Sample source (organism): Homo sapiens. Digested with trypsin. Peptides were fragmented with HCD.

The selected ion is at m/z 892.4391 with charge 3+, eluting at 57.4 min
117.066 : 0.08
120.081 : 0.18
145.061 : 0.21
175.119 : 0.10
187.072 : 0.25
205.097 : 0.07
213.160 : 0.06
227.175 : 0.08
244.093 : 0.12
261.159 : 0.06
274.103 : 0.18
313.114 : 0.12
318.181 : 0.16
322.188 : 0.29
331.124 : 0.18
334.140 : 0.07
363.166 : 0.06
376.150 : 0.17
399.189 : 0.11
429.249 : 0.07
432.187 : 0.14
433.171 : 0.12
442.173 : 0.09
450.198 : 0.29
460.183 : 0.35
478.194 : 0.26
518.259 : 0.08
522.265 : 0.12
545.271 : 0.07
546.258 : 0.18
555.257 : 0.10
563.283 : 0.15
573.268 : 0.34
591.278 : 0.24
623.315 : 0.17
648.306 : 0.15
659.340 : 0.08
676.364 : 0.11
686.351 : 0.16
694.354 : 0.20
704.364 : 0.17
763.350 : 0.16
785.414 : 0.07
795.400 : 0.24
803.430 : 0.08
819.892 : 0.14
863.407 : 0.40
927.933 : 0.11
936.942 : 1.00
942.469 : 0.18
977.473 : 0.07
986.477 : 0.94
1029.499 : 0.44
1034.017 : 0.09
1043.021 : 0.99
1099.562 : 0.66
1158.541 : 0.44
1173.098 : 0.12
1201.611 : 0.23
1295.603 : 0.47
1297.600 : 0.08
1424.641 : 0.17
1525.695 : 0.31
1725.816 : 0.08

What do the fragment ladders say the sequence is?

A neutral mass of 2674.295 Da follows from the precursor at m/z 892.4391 with charge 3+.

y-ion series, C-terminus onward, starting at 19.018 (water plus a proton):
y1 175.119: +156.101 = R
y2 322.188: +147.069 = F
y4 522.265: +200.077 = a gap (could be A + E, in either order)
y5 623.315: +101.050 = T
y6 694.354: +71.039 = A
y7 795.400: +101.046 = T
y8 942.469: +147.069 = F
y9 1029.499: +87.030 = S
y10 1158.541: +129.042 = E
y11 1295.603: +137.062 = H
y12 1424.641: +129.038 = E
y13 1525.695: +101.054 = T
y15 1725.816: +200.121 = a gap (could be L/I + S, or T + V, in either order)
Step from the last y ion to MH+: 949.49 = a gap that this step does not resolve

We read the b series from the N-terminus, starting from a proton (1.007):
b2 145.061: +144.054 = a gap (could be G + S, in either order)
b3 274.103: +129.042 = E
b4 331.124: +57.021 = G
b5 478.194: +147.070 = F
b6 591.278: +113.084 = L/I
b7 704.364: +113.086 = L/I
b8 803.430: +99.066 = V

Given the precursor mass, the b ion at 803.430 and the y ion at 1725.816 break bonds that are 147.06 apart: F

So far the sequence reads (144.054 Da)EGFLLVF(200.121 Da)TEHESFTAT(200.077 Da)FR, with masses in place of the unread parts. L stands for leucine or isoleucine, which have the same mass.

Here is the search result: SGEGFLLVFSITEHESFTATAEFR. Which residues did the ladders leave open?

SG weighs 144.053, for the gap of 144.054.
SI weighs 200.116, for the gap of 200.121.
AE weighs 200.080, for the gap of 200.077.
The peptide's calculated mass is 2674.291 Da.

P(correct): 99%
Peaks accounted for: 936.942 y(16)^2 | 1043.021 y(18)^2 | 986.477 y(17)^2 | 1099.562 y(19)^2 | 1295.603 y(11) | 1029.499 y(9) | 1158.541 y(10) | 863.407 y(15)^2 | 460.183 b(5)-H2O | 573.268 b(6)-H2O | 1525.695 y(13) | 322.188 y(2) | 450.198 a(5) | 478.194 b(5) | 187.072 internal GE | 591.278 b(6) | 795.400 y(7) | 1201.611 y(21)^2 | 145.061 b(2) | 694.354 y(6) | 274.103 b(3) | 942.469 y(8) | 120.081 Imm-F | 331.124 b(4) | 704.364 b(7) | 1424.641 y(12) | 623.315 y(5) | 763.350 y(13)^2 | 318.181 internal GFL | 686.351 b(7)-H2O | 563.283 a(6) | 648.306 y(11)^2 | 819.892 y(14)^2 | 244.093 internal GEG | 313.114 b(4)-H2O | 522.265 y(4) | 1173.098 y(20)^2 | 927.933 y(16)-H2O^2 | 676.364 a(7) | 175.119 y(1) | 1034.017 y(18)-H2O^2 | 803.430 b(8) | 227.175 internal LL | 1725.816 y(15) | 117.066 a(2) | 205.097 internal GF | 977.473 y(17)-H2O^2 | 334.140 internal EGF | 785.414 b(8)-H2O | 261.159 internal FL | 213.160 internal LV